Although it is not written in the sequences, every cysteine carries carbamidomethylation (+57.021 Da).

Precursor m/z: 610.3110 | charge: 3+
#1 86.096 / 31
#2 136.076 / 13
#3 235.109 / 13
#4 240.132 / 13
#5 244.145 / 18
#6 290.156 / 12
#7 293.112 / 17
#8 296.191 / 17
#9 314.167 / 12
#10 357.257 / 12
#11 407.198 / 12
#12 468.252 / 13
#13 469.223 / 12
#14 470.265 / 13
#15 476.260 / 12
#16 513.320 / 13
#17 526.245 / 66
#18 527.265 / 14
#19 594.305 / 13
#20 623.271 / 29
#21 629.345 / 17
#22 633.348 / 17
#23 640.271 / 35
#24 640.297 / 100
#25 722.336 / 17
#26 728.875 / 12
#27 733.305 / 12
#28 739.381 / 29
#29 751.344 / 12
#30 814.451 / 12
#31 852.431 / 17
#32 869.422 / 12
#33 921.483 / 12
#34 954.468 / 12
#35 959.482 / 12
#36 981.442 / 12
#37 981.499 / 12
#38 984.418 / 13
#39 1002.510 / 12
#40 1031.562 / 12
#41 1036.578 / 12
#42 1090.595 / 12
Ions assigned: y3 +MYR 469.223, y4 +G 526.245, y5 +N 640.297, y7 +LV 852.431, y8 +E 981.499, b2 +EY 293.112, y5-NH3 623.271, y6-NH3 722.336, b8-H2O 959.482, Imm-L/I 86.096, Imm-Y 136.076
Peptide: EYILSLEELVNGMYR (strong, 90%)
Formula: C82H129N19O26S; Monoisotopic mass: 1827.9077 Da; Error: +1.9 ppm; Intensity explained: 43%; Bond coverage: 6 of 14; Source protein: Glypican-3 (GPC3, P51654); Position in protein: 298-312

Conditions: The sample was prepared from Homo sapiens. The sample: material: induced pluripotent stem cells; strain: 32R1-P32. Digestion was done with trypsin. Acquired on TripleTOF 5600.